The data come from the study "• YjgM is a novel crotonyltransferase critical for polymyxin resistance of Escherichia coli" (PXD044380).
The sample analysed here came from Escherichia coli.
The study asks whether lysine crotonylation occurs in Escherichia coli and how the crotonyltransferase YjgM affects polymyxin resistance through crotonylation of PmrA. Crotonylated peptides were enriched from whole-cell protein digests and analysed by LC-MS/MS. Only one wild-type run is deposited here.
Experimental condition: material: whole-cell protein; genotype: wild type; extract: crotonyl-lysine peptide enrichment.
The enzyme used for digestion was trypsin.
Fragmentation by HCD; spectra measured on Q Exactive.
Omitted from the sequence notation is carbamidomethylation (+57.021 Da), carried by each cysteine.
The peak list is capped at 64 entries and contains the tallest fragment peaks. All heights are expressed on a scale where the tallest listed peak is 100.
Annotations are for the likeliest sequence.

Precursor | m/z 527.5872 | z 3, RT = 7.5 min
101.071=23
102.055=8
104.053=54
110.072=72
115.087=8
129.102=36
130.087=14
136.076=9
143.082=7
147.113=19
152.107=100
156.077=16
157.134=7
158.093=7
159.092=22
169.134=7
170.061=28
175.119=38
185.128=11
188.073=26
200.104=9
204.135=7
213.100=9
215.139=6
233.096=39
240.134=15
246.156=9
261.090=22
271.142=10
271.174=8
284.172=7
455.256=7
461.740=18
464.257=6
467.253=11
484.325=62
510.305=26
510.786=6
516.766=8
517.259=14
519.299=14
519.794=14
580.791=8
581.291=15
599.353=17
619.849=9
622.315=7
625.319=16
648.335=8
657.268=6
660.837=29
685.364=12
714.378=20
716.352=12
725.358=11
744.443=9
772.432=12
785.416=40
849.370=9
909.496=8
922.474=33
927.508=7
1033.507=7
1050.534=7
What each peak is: 175.119 is y1 +R, 484.325 is y3 +K(+68.03)I, 599.353 is y4 +D, 714.378 is y5 +D, 785.416 is y6 +A, 922.474 is y7 +H, 461.740 is y7 2+, 1050.534 is y8 +Q, 625.319 is y10 2+ +AQ, 660.837 is y11 2+ +A, 725.358 is y12 2+ +E, 261.090 is b2 +ME, 158.093 is y1-NH3, 271.174 is y2-NH3, 1033.507 is y8-NH3, 516.766 is y8-H2O 2+, 517.259 is y8-NH3 2+, 580.791 is y9-H2O 2+, 581.291 is y9-NH3 2+, 716.352 is y12-H2O 2+, 849.370 is b8-H2O, 233.096 is a2, 115.087 is AA-CO internal, 143.082 is AA internal, 200.104 is AQ internal, 271.142 is AAQ internal, 101.071 is immonium Q, 102.055 is immonium E, 104.053 is immonium M, 110.072 is immonium H
Peptide matches:
1. MEAAQQHADDK(+68.03)IR | 0.99
Elemental formula: C65H105N21O23S; Precursor mass error: -1.0 ppm; Share of listed intensity explained: 55%; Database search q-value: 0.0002; Source protein: DNA recombination protein RmuC (rmuC, P0AG72); Position in protein: 90-102; Taxon: Escherichia coli; Order taken from the database: A4-Q5, K11-I12